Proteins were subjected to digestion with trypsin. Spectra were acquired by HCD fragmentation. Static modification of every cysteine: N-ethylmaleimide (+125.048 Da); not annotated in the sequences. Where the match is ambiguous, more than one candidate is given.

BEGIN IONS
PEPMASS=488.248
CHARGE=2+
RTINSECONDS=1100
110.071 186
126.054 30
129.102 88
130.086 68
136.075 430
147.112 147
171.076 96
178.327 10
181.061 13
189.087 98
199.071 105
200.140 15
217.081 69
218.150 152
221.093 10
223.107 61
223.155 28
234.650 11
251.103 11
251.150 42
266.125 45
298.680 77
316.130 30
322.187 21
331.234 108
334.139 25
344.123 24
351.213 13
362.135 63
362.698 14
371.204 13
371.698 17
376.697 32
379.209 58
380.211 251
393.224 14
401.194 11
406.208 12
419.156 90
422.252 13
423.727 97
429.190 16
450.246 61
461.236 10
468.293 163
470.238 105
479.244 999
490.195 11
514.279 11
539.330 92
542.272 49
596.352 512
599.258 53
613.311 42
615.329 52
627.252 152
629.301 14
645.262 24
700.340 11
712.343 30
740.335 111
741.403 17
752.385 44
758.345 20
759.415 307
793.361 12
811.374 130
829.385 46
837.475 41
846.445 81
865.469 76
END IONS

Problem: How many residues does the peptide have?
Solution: Number of residues: 9.

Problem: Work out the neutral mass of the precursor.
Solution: 974.481 Da, which is the difference m/z − 1.00728 multiplied by 2.

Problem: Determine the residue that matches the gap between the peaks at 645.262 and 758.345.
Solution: The gap comes to 113.083. The residue that fits is leucine or isoleucine (L/I), residue mass 113.084.

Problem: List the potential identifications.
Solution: ESYGAHLAK, confident

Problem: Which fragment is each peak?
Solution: 147.112 y1, 218.150 y2, 331.234 y3, 468.293 y4, 234.650 y4++, 539.330 y5, 596.352 y6, 298.680 y6++, 759.415 y7, 380.211 y7++, 846.445 y8, 423.727 y8++, 217.081 b2, 645.262 b6, 758.345 b7, 829.385 b8, 129.102 y1-H2O, 130.086 y1-NH3, 200.140 y2-H2O, 371.698 y7-NH3++, 199.071 b2-H2O, 362.135 b3-H2O, 419.156 b4-H2O, 490.195 b5-H2O, 627.252 b6-H2O, 740.335 b7-H2O, 811.374 b8-H2O, 189.087 a2, 479.244 prec-H2O++, 221.093 internal-YG, 223.107 internal-SY-CO, 223.155 internal-HL-CO, 251.103 internal-SY, 251.150 internal-HL, 266.125 internal-GAH, 322.187 internal-AHL, 379.209 internal-GAHL, 393.224 internal-AHLA, 429.190 internal-YGAH, 110.071 H immonium, 136.075 Y immonium

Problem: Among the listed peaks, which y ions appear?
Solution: y1, y2, y3, y4, y5, y6, y7 and y8.